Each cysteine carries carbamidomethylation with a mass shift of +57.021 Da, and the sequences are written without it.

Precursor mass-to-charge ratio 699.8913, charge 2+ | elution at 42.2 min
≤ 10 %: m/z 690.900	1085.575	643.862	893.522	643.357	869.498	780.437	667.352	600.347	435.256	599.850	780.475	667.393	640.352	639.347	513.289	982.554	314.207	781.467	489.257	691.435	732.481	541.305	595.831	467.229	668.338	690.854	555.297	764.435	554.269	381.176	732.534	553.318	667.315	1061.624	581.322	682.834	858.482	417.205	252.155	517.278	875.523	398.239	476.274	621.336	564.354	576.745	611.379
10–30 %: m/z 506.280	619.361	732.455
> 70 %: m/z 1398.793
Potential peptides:
1) ISLSEHLIPAYR	very strong
Mods: none | Formula: C64H103N17O18 | Monoisotopic mass: 1397.7667 Da | Share of listed intensity explained: 82% | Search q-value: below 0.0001 | Measured neutral mass: 1397.768 Da
Identified fragments:
- y4, 506.280
- y5, 619.361
- y6, 732.455
- y7, 869.498
- y7^2, 435.256
- y9, 1085.575
- y10^2, 599.850
- y11^2, 643.357
- b3, 314.207
- b6, 667.352
- b7, 780.437
- b8, 893.522
- b10, 1061.624
- y4-NH3, 489.257
- b8-H2O, 875.523
- parent-H2O^2, 690.900
- parent, 1398.793
- int SLSE, 417.205
- int LSEH, 467.229
- y10^2 13C, 600.347
- y11^2 13C, 643.862

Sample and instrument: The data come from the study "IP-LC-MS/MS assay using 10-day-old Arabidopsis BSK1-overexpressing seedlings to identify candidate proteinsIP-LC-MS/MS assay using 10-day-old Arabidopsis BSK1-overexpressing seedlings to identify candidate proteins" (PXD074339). The sample originates from Arabidopsis thaliana. Recorded for this sample: material: seedlings; time: 10 days; extract: anti-GFP immunoprecipitation. Digestion: trypsin. Which instrument and fragmentation? timsTOF Pro and CID.